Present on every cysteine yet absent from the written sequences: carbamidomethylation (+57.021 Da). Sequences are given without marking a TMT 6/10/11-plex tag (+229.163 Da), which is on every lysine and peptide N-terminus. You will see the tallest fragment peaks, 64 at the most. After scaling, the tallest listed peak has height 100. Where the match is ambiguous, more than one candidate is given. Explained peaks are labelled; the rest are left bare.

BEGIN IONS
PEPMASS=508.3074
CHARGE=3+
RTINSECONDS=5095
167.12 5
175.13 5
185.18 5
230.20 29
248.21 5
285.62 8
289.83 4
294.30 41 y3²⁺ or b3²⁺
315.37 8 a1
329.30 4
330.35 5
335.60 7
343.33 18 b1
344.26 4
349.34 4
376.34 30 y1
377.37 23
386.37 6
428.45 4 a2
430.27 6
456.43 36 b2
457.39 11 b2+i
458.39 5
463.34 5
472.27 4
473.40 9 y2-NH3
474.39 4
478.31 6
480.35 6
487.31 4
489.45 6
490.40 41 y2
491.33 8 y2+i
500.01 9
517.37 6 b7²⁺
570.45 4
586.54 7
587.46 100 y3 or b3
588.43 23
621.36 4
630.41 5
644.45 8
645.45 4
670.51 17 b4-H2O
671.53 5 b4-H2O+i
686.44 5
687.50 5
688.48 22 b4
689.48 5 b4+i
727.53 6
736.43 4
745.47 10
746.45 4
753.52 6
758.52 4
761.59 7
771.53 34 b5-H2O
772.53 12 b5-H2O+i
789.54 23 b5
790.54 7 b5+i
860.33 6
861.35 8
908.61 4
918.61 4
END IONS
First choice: ILMTTFPNK
Confidence: 99%
Mass error: +0.6 ppm | Explained intensity: 59% | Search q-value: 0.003 | Protein's organism: Homo sapiens | Specificity: one end was not made by the enzyme | Residues the ladder does not order: M3-T4, F6-P7

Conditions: Source organism: Homo sapiens. enzyme=trypsin. The spectra come from Orbitrap Fusion, and fragmentation was by HCD. MS2 resolution: low (0.5 m/z tolerance).